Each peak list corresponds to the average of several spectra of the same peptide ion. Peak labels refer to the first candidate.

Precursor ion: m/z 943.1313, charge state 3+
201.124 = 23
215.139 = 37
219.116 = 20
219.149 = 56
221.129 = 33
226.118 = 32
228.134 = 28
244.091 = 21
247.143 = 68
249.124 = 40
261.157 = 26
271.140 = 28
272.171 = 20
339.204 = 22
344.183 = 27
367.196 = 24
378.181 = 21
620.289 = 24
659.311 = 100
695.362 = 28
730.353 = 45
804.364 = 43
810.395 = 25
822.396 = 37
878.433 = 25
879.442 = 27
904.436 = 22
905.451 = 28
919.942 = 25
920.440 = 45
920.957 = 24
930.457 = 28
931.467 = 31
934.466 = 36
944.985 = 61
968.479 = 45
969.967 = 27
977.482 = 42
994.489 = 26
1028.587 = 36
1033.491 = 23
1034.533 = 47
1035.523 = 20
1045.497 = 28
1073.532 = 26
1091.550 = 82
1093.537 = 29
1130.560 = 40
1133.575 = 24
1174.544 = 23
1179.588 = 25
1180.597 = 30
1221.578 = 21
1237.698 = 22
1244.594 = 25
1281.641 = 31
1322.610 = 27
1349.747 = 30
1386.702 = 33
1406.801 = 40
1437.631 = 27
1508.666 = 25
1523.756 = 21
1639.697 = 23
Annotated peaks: 201.124 y2-NH3, 879.442 y8, 977.482 y9-NH3, 994.489 y9, 1034.533 y19 2+, 1073.532 y10-H2O, 1091.550 y10
Peptide call: N(+0.98)MFIRPSDEELAGFKPDFIVMNGAK, low, 60%; alternatively another sequence or form, low, 40%

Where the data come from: The sample analysed here came from Escherichia coli. The fragmentation method was HCD.